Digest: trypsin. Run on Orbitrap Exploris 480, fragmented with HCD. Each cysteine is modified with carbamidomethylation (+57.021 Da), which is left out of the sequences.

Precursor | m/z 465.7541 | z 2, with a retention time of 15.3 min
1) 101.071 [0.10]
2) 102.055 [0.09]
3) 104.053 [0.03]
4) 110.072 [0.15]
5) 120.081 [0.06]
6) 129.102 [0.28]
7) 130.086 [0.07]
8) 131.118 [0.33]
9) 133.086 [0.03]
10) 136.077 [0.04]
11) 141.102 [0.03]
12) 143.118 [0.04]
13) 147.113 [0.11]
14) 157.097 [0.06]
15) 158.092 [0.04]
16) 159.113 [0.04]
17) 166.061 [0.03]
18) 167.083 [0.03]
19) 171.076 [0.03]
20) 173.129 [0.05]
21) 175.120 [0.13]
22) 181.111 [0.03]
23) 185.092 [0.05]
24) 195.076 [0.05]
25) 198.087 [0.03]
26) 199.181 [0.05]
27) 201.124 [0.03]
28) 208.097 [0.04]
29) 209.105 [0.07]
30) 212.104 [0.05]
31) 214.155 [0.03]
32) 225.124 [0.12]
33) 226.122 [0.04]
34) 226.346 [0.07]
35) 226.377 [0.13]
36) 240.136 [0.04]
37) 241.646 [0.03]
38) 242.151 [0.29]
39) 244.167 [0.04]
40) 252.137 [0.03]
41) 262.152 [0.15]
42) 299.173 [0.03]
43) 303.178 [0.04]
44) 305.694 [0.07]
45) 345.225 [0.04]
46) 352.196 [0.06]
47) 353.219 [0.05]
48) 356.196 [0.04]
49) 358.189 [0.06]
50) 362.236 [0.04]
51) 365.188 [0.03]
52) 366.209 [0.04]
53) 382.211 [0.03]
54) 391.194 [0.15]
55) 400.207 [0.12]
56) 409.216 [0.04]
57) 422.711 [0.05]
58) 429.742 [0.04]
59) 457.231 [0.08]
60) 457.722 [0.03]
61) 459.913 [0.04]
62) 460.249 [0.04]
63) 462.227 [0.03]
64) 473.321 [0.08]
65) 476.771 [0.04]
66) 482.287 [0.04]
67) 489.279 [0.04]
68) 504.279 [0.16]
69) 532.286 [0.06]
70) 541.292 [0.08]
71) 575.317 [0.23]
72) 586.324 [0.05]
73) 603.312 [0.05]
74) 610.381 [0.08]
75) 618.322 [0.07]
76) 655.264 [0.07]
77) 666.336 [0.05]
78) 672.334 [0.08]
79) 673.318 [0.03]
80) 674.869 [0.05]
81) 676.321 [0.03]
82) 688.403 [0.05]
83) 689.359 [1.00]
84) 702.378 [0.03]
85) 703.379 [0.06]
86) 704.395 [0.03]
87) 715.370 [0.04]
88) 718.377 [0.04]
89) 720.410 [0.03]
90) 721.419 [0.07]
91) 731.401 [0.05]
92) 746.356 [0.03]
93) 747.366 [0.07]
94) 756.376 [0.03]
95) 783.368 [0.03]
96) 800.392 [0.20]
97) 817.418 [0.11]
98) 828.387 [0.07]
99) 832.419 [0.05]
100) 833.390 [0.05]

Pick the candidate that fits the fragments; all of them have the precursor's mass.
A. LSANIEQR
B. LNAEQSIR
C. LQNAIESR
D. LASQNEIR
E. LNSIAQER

LQNAIESR (C).

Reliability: very strong, 99%
Marked peaks:
175.120,y1 +R
262.152,y2 +S
391.194,y3 +E
504.279,y4 +I
575.317,y5 +A
689.359,y6 +N
817.418,y7 +Q
409.216,y7++
242.151,b2 +LQ
356.196,b3 +N
158.092,y1-NH3
672.334,y6-NH3
800.392,y7-NH3
400.207,y7-H2O++
225.124,b2-NH3
214.155,a2
299.173,internal NAI
101.071,Imm-Q
102.055,Imm-E